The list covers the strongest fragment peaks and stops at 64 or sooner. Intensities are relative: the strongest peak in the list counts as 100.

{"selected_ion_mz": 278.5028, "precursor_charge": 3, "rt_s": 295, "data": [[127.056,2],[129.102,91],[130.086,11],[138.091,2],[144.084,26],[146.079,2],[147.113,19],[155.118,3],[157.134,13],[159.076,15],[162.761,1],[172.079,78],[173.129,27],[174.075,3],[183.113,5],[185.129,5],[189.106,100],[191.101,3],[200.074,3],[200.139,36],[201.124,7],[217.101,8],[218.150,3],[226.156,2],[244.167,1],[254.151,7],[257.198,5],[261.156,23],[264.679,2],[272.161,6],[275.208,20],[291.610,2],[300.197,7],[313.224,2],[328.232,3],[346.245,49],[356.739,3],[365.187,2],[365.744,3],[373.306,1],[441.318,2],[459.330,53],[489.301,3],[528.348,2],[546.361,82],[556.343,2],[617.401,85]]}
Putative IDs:
#1 CLASIAKK, probability 99%
Error: +3.0 ppm; Matched intensity: 80%; Protein: Serotransferrin (TF, Q29443); Residues: 663-670; Stretches of unproven order: none
What each peak is:
  147.113 y1 +K
  275.208 y2 +K
  346.245 y3 +A
  459.330 y4 +I
  546.361 y5 +S
  617.401 y6 +A
  365.744 y7(2+) +L
  244.167 y7(3+)
  217.101 b2 +CL
  129.102 y1-H2O
  130.086 y1-NH3
  257.198 y2-H2O
  328.232 y3-H2O
  441.318 y4-H2O
  528.348 y5-H2O
  264.679 y5-H2O(2+)
  300.197 y6-H2O(2+)
  356.739 y7-H2O(2+)
  189.106 a2
  157.134 internal LA-CO
  159.076 internal AS
  173.129 internal SI-CO
  183.113 internal SI-H2O
  185.129 internal LA
  200.139 internal AK
  201.124 internal SI
  254.151 internal LAS-H2O
  272.161 internal LAS
  313.224 internal IAK

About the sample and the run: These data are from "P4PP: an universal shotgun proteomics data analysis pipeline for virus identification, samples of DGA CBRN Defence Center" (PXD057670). A shotgun proteomics data analysis pipeline and database were developed to identify human-infectious virus species from proteomic data. For evaluation, supernatants of Vero cell cultures infected with three Togaviridae (Rio Negro, Sindbis and Pixuna virus) and a negative sample were analysed. Sample details: strain: Vero; material: cell culture supernatant; extract: SP3 bead-based trypsin digest. Digested with trypsin. The measurements were made on Q Exactive.